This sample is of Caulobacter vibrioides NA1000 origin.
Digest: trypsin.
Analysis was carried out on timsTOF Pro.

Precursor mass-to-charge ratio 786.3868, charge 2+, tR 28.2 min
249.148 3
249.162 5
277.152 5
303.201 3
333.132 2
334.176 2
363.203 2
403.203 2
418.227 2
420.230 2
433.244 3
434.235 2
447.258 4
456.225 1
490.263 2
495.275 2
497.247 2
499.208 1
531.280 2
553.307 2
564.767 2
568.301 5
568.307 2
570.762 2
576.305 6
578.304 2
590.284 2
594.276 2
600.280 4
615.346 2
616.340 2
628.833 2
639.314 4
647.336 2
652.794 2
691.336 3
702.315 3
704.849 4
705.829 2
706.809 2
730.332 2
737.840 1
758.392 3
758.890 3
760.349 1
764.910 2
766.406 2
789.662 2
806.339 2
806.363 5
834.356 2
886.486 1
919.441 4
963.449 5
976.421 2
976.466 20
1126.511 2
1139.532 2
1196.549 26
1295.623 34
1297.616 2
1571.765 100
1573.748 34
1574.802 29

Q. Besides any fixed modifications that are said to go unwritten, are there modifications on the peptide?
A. No, none.

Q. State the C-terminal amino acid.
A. Arginine (R)

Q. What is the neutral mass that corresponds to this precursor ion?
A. From (m/z − 1.00728) × 2 we get 1570.759 Da.

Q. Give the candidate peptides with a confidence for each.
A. YLVGYGLDDEGKSR [99%]

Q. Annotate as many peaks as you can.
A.
* 249.162 = a2
* 277.152 = b2
* 334.176 = internal YGL
* 433.244 = b4
* 447.258 = y4
* 576.305 = y5
* 578.304 = b5-H2O
* 639.314 = y12-H2O^2+
* 691.336 = y6
* 704.849 = y13^2+
* 766.406 = b7
* 806.363 = y7
* 919.441 = y8
* 976.466 = y9
* 1139.532 = y10
* 1196.549 = y11
* 1295.623 = y12
* 1571.765 = p

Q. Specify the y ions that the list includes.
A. y4, y5, y6, y7, y8, y9, y10, y11, y12 and y13.